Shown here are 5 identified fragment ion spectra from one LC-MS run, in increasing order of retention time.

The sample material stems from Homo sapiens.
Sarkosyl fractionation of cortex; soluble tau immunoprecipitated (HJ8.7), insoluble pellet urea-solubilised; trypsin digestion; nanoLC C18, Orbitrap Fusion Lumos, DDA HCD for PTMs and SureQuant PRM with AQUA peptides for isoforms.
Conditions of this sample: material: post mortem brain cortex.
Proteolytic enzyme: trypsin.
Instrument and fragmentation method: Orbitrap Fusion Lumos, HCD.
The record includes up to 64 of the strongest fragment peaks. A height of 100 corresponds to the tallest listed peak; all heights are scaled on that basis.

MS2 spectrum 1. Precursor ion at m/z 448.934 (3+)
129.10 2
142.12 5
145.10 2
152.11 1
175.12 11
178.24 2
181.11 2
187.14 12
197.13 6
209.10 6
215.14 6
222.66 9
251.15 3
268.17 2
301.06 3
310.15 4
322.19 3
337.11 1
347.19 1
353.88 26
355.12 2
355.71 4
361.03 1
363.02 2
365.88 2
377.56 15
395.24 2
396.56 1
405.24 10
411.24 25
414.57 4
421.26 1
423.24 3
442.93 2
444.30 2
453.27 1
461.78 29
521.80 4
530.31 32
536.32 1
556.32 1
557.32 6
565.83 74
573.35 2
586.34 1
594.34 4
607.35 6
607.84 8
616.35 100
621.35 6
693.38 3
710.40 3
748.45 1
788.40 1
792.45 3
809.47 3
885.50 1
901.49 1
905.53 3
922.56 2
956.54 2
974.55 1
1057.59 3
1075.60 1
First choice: ITAHLVHELRR
Certainty: 99%
Also possible: none found
Elemental formula: C59H101N21O15
Fragment assignments: y1 (175.12) | internal-AH-CO (181.11) | a2 (187.14) | b2-H2O (197.13) | internal-AH (209.10) | b2 (215.14) | y3^2 (222.66) | internal-HL (251.15) | b3-H2O (268.17) | internal-TAH (310.15) | internal-AHL (322.19) | y5-NH3^2 (347.19) | y8^3 (353.88) | y5^2 (355.71) | y9^3 (377.56) | a4 (395.24) | y6^2 (405.24) | y10^3 (411.24) | internal-AHLV (421.26) | b4 (423.24) | p-H2O^3 (442.93) | y3 (444.30) | y7-NH3^2 (453.27) | y7^2 (461.78) | y8-NH3^2 (521.80) | y8^2 (530.31) | b5 (536.32) | y4-NH3 (556.32) | y9-NH3^2 (557.32) | y9^2 (565.83) | y4 (573.35) | y10-H2O^2 (607.35) | y10-NH3^2 (607.84) | y10^2 (616.35) | y5-NH3 (693.38) | y5 (710.40) | y6-NH3 (792.45) | y6 (809.47) | b8 (901.49) | y7-NH3 (905.53) | y7 (922.56)

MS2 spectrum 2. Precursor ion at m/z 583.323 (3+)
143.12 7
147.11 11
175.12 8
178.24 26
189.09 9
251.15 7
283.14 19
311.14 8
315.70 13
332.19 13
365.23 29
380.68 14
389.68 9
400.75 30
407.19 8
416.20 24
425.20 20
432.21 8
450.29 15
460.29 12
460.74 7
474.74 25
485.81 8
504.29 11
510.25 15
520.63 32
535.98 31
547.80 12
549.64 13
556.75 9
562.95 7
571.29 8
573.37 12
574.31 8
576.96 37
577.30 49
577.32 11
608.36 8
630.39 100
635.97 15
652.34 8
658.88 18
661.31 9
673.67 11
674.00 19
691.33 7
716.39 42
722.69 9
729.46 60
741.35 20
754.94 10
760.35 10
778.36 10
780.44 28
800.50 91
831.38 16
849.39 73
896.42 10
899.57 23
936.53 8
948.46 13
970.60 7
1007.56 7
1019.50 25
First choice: TSKDTSASAVAVGLKQGK
Certainty: 99%
Also possible: none found
Elemental formula: C73H130N22O27
Fragment assignments: y1 (147.11) | b2 (189.09) | y6^2 (315.70) | y3 (332.19) | y7^2 (365.23) | b8-H2O^2 (380.68) | b8^2 (389.68) | y8^2 (400.75) | b9-H2O^2 (416.20) | b9^2 (425.20) | b4 (432.21) | y9^2 (450.29) | y4 (460.29) | b10^2 (474.74) | y10^2 (485.81) | b11^2 (510.25) | y16^3 (520.63) | y17^3 (549.64) | y5 (573.37) | p-H2O^3 (577.32) | y13^2 (608.36) | y6 (630.39) | y14^2 (658.88) | b7 (691.33) | y15^2 (716.39) | y7 (729.46) | b8-H2O (760.35) | b8 (778.36) | y16^2 (780.44) | y8 (800.50) | b9-H2O (831.38) | b9 (849.39) | y9 (899.57) | b10 (948.46) | y10 (970.60) | b11 (1019.50)

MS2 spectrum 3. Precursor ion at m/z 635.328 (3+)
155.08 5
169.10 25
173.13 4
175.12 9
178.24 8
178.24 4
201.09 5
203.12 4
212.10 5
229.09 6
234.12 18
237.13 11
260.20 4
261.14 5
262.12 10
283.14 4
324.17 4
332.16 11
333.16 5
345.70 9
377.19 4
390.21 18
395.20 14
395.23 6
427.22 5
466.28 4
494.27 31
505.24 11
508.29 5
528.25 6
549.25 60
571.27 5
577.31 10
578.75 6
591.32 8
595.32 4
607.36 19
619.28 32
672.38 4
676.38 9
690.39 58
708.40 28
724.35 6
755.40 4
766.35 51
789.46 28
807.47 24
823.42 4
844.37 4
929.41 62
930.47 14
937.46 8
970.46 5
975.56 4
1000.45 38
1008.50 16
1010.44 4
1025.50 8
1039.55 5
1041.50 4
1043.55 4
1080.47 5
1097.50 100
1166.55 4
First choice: VHSAVITVPAYFNDSQR
Certainty: 99%
Also possible: none found
Elemental formula: C85H130N24O26
Fragment assignments: internal-PA (169.10) | y1 (175.12) | internal-FN-CO (234.12) | b2 (237.13) | internal-FN (262.12) | b3 (324.17) | internal-PAY (332.16) | b7-H2O^2 (345.70) | b4-H2O (377.19) | y3 (390.21) | b4 (395.20) | b8-H2O^2 (395.23) | a5 (466.28) | b5 (494.27) | y4 (505.24) | y9^2 (549.25) | b6 (607.36) | y5 (619.28) | b7-H2O (690.39) | b7 (708.40) | y6 (766.35) | b8-H2O (789.46) | b8 (807.47) | y7 (929.41) | b10 (975.56) | y8 (1000.45) | y9-NH3 (1080.47) | y9 (1097.50)

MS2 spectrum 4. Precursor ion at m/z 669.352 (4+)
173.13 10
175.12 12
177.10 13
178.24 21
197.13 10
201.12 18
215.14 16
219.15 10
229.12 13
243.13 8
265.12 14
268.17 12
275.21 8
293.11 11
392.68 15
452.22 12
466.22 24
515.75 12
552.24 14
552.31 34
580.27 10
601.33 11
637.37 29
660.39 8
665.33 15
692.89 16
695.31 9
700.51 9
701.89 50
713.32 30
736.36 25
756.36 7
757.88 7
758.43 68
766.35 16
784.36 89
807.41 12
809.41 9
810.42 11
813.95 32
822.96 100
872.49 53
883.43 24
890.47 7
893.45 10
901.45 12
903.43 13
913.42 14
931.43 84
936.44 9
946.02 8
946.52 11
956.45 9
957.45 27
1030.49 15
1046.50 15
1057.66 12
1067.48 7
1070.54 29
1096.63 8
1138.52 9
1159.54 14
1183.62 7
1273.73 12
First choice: EGRPSGEAFVELESEEEVKLALKK
Certainty: 90%
Also possible: none found
Elemental formula: C117H192N30O41
Fragment assignments: internal-VE-CO (201.12) | internal-EL-CO (215.14) | internal-VE (229.12) | internal-EL (243.13) | y2 (275.21) | b8^2 (392.68) | b9^2 (466.22) | b10^2 (515.75) | b11^2 (580.27) | y11^2 (637.37) | y12-H2O^2 (692.89) | b7-H2O (695.31) | y6 (700.51) | y12^2 (701.89) | b7 (713.32) | a8 (756.36) | y13^2 (758.43) | b8-H2O (766.35) | b8 (784.36) | y14-H2O^2 (813.95) | y14^2 (822.96) | y15^2 (872.49) | a9 (903.43) | b9-H2O (913.42) | b9 (931.43) | y16^2 (946.02) | y16^2 13C (946.52) | b10 (1030.49) | y9 (1057.66) | b11 (1159.54) | y11 (1273.73)

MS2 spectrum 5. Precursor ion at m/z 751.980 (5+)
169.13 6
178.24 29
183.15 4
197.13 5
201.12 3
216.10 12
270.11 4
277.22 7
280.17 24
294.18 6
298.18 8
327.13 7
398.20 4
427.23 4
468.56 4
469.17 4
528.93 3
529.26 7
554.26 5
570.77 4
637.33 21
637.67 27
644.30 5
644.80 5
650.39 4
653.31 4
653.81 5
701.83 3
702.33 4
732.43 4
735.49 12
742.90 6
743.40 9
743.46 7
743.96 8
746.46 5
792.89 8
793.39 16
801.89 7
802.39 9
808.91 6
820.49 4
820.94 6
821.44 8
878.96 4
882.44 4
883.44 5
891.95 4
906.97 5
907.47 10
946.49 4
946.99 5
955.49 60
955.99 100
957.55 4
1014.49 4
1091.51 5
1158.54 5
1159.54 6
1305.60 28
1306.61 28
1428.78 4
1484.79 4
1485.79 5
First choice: SQAEDVRVEGSFPVTMLPGDGVGPELMHAVKEVFK
Certainty: 90%
Also possible: none found
Elemental formula: C166H263N43O52S2
Fragment assignments: y3^2 (197.13) | b2 (216.10) | b3-NH3 (270.11) | internal-PVT-H2O (280.17) | y2 (294.18) | internal-PVT (298.18) | internal-PGDG (327.13) | b11-H2O^2 (570.77) | y18^3 (637.33) | y18^3 13C (637.67) | b12-H2O^2 (644.30) | b12-H2O^2 13C (644.80) | y5 (650.39) | b12^2 (653.31) | b12^2 13C (653.81) | b13^2 (701.83) | b13^2 13C (702.33) | y6-NH3 (732.43) | y13^2 (742.90) | y13^2 13C (743.40) | b15-H2O^2 (792.89) | b15^2 (801.89) | b15^2 13C (802.39) | y7 (820.49) | y15^2 (820.94) | y15^2 13C (821.44) | y17^2 (906.97) | y17^2 13C (907.47) | y18-H2O^2 (946.49) | y18-NH3^2 (946.99) | y18^2 (955.49) | y18^2 13C (955.99) | y8 (957.55) | b9 (1014.49) | b11 (1158.54) | b11 13C (1159.54) | b12 (1305.60) | b12 13C (1306.61) | y13 (1484.79) | y13 13C (1485.79)